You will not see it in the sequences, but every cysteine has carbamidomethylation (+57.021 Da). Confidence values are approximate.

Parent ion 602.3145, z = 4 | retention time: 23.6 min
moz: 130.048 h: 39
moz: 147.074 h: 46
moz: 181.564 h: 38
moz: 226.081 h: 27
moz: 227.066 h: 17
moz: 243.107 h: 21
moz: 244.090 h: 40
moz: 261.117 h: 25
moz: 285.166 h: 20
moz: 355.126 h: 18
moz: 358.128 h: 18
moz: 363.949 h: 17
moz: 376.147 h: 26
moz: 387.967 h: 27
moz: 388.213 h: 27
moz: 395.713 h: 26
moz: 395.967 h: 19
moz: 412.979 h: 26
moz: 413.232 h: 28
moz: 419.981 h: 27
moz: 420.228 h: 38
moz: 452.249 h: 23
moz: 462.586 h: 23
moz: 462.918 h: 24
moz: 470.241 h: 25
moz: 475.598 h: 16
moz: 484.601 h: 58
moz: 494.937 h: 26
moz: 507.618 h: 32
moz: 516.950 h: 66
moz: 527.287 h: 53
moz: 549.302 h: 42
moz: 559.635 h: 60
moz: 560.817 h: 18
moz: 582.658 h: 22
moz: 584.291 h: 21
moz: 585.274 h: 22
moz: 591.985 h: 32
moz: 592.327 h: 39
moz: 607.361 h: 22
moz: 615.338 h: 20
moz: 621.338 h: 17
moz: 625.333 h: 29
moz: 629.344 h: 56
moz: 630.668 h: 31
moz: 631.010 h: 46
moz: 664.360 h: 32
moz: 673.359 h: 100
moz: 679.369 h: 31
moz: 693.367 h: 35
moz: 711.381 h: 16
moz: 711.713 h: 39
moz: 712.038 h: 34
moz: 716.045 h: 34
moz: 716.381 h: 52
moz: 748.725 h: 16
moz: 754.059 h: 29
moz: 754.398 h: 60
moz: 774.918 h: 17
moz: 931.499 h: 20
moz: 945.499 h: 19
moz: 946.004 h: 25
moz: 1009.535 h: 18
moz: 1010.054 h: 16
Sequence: RPPKPGGHHRHPPPPPFQNQQ (prob. 98%)
Modifications: none
Elemental formula: C108H160N38O26
Error: -3.2 ppm
Matched intensity: 37%
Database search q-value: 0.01
Protein match: Proline-rich protein 4 (PRR4, Q16378)
Position in protein: 72-92
Taxon: Homo sapiens
Order not shown by the fragments: R1-R10, P16-F17
Explained peaks:
y1-NH3 130.048
y1 147.074
b12+++ 452.249
internal PPFQ 470.241
b13+++ 484.601
b14+++ 516.950
b15+++ 549.302
b10++ 560.817
b11++ 629.344
b17+++ 630.668
b18+++ 673.359
b19+++ 711.381
b19+++ isotope 711.713
b20+++ 754.059
b20+++ isotope 754.398
b14++ 774.918
b17++ 945.499
b17++ isotope 946.004
b18++ 1009.535

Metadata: Species: Homo sapiens. Sample conditions: material: tear fluid; extract: endogenous peptides (10 kDa filtrate). The analysis was done without digesting the sample with a protease. Note that the data were acquired on Orbitrap Eclipse with HCD fragmentation.